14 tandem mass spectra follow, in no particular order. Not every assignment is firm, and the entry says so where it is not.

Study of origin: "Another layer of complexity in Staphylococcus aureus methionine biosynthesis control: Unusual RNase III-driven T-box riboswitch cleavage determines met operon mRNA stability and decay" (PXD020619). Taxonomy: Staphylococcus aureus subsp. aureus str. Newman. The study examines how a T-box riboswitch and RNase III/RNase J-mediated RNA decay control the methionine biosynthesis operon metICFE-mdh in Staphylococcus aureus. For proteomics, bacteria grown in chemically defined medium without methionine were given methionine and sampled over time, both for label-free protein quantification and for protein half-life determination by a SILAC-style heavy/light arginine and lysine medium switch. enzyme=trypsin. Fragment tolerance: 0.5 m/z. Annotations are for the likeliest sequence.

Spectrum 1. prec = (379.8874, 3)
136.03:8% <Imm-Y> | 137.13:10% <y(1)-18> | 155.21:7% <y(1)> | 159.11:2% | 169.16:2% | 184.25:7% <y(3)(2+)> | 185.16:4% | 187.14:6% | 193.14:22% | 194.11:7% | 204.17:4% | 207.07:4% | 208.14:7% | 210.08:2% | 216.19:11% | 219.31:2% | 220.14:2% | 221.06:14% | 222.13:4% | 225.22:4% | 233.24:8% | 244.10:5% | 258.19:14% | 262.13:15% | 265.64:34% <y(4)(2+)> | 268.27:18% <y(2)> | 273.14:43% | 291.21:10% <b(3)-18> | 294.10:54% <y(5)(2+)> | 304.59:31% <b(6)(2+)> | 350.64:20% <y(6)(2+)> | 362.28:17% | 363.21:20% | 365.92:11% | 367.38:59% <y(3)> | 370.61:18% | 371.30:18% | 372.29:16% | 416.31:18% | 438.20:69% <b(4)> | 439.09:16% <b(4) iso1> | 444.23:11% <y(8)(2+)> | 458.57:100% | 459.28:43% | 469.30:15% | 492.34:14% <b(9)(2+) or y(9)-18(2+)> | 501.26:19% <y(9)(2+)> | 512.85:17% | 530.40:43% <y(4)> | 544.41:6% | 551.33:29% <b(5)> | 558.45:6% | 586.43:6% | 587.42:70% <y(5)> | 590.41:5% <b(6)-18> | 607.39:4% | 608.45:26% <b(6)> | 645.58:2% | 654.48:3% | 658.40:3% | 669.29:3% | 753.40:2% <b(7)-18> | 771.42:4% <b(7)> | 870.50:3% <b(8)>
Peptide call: K[Label:13C(6)15N(2)]DGELGYVLK[Label:13C(6)15N(2)] 99%
Mods: a heavy SILAC label on K1 and a heavy SILAC label on K10 | Intensity explained: 53% | Protein: Foldase protein PrsA (prsA, A6QI23) | Species: Staphylococcus aureus

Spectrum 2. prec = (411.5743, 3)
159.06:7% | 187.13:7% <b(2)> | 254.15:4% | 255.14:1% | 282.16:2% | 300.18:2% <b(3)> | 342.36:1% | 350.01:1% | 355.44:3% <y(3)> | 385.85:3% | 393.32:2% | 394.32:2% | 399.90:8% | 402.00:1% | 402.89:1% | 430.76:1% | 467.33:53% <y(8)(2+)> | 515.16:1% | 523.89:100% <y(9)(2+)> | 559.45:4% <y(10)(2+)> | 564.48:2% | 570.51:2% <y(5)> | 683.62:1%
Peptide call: DALLHISQISK[Label:13C(6)15N(2)] 99%
Mods: a heavy SILAC label on K11 | Intensity explained: 81% | Protein: Polyribonucleotide nucleotidyltransferase (pnp, A6QGH3) | Species: Staphylococcus aureus

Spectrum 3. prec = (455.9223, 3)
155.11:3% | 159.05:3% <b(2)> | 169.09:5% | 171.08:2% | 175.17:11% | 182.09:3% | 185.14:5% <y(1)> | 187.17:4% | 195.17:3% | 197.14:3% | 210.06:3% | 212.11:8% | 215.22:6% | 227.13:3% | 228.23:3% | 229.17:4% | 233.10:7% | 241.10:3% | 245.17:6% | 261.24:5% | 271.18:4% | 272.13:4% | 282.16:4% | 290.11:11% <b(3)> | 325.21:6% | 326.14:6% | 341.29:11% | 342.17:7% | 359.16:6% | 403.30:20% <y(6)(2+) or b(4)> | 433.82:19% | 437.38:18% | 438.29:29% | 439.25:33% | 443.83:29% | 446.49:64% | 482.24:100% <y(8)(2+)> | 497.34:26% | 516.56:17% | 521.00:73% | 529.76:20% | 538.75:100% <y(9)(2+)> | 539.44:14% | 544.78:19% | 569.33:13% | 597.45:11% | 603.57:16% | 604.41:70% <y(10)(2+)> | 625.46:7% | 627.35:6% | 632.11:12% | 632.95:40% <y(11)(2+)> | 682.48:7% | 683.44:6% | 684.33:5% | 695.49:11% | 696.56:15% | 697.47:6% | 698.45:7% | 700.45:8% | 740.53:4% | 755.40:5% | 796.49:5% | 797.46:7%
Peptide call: TGMLGTEEIIK[Label:13C(6)15N(2)]R[Label:13C(6)15N(4)] 65%

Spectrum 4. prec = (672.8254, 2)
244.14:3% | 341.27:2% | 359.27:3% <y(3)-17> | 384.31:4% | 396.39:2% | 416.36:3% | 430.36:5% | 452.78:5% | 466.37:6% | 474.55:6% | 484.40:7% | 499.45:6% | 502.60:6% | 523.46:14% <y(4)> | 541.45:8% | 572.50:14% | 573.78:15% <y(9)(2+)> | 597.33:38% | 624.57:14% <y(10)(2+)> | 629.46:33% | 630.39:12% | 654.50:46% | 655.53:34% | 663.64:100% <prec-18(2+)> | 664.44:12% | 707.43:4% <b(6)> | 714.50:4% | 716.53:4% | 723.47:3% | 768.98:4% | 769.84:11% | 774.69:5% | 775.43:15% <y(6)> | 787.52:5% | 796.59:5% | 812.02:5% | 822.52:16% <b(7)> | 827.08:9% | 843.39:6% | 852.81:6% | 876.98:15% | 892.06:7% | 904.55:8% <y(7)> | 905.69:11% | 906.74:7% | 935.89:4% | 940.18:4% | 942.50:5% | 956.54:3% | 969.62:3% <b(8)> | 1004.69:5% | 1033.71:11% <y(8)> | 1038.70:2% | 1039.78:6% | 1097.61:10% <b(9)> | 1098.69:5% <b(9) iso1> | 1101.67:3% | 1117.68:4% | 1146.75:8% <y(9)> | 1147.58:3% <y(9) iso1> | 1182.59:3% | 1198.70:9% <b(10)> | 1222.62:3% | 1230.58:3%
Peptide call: PTIEEHDFQTK 99%
Mods: none | Intensity explained: 37% | Protein: Translation initiation factor IF-3 (infC, A6QHL4) | Species: Staphylococcus aureus

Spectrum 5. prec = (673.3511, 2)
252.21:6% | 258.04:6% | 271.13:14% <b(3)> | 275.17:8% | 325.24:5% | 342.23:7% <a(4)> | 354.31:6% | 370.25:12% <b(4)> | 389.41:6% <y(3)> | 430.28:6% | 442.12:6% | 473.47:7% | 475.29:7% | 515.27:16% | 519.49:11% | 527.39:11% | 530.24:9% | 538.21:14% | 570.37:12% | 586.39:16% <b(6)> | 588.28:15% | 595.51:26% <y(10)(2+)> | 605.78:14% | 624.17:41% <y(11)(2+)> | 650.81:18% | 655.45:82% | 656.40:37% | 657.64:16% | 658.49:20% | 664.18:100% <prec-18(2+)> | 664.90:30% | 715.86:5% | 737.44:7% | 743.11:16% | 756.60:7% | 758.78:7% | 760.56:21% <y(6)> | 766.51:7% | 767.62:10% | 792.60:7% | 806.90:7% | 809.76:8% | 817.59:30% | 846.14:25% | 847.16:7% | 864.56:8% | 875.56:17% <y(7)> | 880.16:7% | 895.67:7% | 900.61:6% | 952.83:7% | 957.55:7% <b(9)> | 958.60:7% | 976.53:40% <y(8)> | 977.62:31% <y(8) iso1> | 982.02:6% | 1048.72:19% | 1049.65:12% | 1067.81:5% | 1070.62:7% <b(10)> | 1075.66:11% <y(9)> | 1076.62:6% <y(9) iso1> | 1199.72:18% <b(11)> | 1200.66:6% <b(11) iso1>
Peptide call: VGNVTDNKELEK 99%
Mods: none | Intensity explained: 40% | Protein: UPF0337 protein SAV1625 (SAV1625, Q99TM4) | Species: Staphylococcus aureus

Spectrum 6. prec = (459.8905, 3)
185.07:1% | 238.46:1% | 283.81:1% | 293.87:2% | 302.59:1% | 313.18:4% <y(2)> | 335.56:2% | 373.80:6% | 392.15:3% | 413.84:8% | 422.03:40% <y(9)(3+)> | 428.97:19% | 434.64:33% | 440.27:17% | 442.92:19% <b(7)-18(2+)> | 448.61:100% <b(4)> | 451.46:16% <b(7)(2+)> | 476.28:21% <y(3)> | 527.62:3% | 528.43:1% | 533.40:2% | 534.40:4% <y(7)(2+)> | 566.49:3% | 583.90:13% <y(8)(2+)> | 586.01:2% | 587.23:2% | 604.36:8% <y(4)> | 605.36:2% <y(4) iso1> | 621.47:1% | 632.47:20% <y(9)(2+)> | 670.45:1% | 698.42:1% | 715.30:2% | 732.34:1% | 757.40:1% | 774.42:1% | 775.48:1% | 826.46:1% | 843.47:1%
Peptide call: NPVHYYQYQR[Label:13C(6)15N(4)] 99%
Mods: a heavy SILAC label on R10 | Intensity explained: 67% | Protein: Peptide methionine sulfoxide reductase MsrA 2 (msrA2, P65445) | Species: Staphylococcus aureus

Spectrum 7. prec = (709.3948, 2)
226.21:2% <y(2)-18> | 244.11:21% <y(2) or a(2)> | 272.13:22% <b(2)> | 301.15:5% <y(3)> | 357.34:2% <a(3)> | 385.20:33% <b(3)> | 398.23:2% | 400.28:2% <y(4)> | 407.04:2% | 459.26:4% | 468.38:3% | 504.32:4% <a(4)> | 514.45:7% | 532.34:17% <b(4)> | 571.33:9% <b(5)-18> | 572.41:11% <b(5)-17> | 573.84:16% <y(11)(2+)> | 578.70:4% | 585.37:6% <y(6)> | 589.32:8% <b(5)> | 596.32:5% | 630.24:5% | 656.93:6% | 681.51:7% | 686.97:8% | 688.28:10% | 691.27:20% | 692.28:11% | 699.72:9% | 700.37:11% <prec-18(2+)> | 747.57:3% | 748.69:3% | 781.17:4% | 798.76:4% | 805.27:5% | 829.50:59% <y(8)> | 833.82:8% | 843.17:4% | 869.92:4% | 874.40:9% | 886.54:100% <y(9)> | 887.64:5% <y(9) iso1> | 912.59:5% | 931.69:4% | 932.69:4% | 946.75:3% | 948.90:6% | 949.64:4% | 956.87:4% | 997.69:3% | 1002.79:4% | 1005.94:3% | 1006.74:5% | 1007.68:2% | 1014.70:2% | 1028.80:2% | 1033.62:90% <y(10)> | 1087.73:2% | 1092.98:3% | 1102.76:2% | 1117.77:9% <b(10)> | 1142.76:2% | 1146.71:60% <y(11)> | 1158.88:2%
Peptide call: [Carbamidomethyl]-TLLFGPFANVGPK 65%

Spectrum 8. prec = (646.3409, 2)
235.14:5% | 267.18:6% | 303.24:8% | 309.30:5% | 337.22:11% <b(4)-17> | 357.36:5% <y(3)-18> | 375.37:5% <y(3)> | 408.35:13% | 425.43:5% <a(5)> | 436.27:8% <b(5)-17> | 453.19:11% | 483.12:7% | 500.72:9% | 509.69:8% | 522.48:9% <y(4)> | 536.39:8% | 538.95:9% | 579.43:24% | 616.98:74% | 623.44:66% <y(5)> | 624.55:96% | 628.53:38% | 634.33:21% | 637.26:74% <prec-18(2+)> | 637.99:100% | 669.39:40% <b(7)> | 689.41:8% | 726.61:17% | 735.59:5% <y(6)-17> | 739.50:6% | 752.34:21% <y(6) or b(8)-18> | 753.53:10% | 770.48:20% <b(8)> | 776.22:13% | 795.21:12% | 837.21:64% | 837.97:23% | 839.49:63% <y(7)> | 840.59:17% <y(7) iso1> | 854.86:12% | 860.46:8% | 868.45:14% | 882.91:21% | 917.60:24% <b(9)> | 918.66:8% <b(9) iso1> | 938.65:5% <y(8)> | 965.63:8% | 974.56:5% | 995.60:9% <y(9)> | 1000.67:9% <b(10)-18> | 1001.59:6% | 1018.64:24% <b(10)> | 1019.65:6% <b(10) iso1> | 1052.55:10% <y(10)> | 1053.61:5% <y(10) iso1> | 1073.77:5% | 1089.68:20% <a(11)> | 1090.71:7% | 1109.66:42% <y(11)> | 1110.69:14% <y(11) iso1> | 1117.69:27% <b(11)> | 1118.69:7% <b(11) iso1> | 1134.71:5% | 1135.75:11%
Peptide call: [Delta:H(2)C(2)]-RGGGVSETFTVR 90%
Mods: an acetaldehyde adduct on the N-terminus | Intensity explained: 45% | Protein: Large ribosomal subunit protein bL19 (rplS, A6QGE1) | Species: Staphylococcus aureus

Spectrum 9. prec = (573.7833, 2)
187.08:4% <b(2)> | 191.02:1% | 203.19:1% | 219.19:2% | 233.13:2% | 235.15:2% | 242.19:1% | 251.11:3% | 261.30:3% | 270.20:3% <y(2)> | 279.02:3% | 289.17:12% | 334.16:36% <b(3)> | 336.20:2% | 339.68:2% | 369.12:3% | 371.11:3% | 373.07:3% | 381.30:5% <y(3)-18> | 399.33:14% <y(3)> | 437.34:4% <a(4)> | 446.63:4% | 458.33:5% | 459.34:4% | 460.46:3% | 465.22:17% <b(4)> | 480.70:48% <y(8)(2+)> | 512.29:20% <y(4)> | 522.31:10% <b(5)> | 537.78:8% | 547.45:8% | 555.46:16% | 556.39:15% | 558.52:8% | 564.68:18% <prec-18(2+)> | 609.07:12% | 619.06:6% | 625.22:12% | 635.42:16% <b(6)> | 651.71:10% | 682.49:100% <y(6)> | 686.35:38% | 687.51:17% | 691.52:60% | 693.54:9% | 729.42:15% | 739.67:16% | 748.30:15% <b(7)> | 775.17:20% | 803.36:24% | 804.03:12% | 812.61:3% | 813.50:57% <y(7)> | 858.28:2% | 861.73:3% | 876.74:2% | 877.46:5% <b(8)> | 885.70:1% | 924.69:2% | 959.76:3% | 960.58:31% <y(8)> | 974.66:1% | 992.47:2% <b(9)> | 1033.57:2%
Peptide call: DAFMGLIEDK[Label:13C(6)15N(2)] 99%
Mods: a heavy SILAC label on K10 | Intensity explained: 51% | Protein: Uncharacterized protein SAV1226 (SAV1226, Q99UP2) | Species: Staphylococcus aureus

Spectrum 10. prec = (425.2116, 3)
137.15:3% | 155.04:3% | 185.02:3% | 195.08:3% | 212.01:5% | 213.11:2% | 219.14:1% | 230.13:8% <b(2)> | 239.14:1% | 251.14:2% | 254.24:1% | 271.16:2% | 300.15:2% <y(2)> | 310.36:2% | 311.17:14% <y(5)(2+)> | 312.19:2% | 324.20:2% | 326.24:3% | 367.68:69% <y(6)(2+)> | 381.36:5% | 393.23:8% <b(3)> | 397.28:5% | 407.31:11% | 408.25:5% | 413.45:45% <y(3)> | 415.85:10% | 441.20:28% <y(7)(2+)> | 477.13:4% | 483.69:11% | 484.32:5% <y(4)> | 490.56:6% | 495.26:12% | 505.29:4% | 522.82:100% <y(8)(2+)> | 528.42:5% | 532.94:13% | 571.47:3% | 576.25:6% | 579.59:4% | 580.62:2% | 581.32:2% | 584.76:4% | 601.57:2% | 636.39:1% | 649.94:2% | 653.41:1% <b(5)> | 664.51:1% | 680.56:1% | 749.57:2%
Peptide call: DNYFIHAIDR[Label:13C(6)15N(4)] 99%
Mods: a heavy SILAC label on R10 | Intensity explained: 64% | Protein: Uncharacterized protein (NWMN_1224, A0A0H3KCI8) | Species: Staphylococcus aureus

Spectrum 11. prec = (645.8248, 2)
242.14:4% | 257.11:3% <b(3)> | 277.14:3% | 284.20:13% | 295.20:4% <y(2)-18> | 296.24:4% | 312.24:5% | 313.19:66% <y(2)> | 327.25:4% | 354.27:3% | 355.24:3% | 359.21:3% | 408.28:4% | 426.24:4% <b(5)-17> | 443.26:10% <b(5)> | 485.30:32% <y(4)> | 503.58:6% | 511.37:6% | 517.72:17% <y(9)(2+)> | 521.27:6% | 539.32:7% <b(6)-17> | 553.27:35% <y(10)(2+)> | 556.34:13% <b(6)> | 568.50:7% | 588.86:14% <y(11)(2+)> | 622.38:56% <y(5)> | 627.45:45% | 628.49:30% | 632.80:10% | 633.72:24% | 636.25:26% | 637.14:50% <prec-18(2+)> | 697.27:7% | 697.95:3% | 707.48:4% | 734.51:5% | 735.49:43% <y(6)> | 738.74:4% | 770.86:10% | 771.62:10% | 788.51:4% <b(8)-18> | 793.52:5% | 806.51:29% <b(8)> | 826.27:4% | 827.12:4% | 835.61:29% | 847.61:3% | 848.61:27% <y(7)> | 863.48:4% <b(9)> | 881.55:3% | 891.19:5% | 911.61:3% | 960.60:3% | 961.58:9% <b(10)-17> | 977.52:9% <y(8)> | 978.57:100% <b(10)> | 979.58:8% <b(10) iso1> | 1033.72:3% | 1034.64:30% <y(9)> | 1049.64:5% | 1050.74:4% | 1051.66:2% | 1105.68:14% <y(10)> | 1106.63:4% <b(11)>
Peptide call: NAAGEIIHGDQR[Label:13C(6)15N(4)] 99%
Mods: a heavy SILAC label on R12 | Intensity explained: 65% | Protein: PTS system glucose-specific EIICBA component (ptsG, A6QDH3) | Species: Staphylococcus aureus

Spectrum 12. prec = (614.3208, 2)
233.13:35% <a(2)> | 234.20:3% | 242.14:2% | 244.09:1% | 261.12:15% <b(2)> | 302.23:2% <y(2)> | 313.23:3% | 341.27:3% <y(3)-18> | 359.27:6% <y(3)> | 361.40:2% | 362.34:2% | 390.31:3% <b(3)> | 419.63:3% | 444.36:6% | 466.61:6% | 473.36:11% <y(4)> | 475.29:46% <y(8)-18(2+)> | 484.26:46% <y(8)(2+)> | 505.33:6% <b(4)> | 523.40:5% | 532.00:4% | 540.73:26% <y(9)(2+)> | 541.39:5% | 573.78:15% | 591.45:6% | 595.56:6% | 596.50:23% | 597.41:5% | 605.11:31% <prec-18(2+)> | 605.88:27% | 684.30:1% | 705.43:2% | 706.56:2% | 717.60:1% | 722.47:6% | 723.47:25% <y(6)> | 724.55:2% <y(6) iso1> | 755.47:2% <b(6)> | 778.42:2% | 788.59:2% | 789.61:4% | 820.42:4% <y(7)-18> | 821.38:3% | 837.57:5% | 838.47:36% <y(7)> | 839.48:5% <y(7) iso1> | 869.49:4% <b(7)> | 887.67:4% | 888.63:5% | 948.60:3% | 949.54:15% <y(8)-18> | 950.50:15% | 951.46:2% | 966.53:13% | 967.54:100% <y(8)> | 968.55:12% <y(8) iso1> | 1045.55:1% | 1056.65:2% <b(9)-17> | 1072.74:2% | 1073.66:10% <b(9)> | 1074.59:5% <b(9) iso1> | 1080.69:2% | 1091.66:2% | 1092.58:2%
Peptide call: FIEDNK[Label:13C(6)15N(2)]NGFK[Label:13C(6)15N(2)] 99%
Mods: a heavy SILAC label on K6 and a heavy SILAC label on K10 | Intensity explained: 69% | Protein: Ketol-acid reductoisomerase (NADP(+)) (ilvC, A6QIQ2) | Species: Staphylococcus aureus

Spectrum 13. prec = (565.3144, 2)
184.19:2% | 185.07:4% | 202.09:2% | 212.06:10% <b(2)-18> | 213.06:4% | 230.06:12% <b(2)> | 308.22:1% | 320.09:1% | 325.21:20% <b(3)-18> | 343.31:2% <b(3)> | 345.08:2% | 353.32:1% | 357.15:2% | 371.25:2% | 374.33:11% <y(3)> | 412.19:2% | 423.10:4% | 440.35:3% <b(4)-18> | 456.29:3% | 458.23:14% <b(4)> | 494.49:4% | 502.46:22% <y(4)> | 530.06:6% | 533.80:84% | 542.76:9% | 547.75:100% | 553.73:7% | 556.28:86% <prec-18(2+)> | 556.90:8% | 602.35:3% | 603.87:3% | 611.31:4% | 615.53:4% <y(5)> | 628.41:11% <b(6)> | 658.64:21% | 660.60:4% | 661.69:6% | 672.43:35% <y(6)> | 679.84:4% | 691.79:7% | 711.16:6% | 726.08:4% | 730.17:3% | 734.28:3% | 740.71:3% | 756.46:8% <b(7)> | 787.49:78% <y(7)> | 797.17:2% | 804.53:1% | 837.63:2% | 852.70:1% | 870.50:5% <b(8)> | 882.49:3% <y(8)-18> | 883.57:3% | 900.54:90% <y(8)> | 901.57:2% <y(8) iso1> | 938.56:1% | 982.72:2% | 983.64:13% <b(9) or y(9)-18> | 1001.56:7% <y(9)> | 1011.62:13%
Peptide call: [Carbamidomethyl]-ATIDGLQNLK 55%

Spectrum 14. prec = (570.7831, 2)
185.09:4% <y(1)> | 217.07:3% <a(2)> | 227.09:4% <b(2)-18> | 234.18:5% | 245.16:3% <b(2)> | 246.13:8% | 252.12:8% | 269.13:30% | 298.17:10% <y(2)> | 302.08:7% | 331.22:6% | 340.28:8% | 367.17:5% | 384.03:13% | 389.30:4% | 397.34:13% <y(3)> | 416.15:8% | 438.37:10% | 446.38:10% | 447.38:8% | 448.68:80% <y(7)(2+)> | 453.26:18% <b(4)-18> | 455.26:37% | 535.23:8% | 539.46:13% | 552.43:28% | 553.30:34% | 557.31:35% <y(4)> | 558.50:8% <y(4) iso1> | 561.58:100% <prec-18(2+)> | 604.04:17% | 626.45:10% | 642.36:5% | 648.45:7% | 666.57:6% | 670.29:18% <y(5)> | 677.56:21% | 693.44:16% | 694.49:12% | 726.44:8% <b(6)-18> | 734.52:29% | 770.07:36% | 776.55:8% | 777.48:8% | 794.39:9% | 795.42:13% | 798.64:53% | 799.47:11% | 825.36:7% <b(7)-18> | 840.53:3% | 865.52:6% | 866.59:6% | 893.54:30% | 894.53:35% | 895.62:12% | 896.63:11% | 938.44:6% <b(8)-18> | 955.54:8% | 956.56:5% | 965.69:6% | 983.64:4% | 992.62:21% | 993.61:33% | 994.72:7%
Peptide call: EDPELC[Carbamidomethyl]VLR[Label:13C(6)15N(4)] 99%
Mods: carbamidomethylation on C6 and a heavy SILAC label on R9 | Intensity explained: 31% | Protein: Pyridoxamine 5'-phosphate oxidase N-terminal domain-containing protein (NWMN_2282, A0A0H3KET0) | Species: Staphylococcus aureus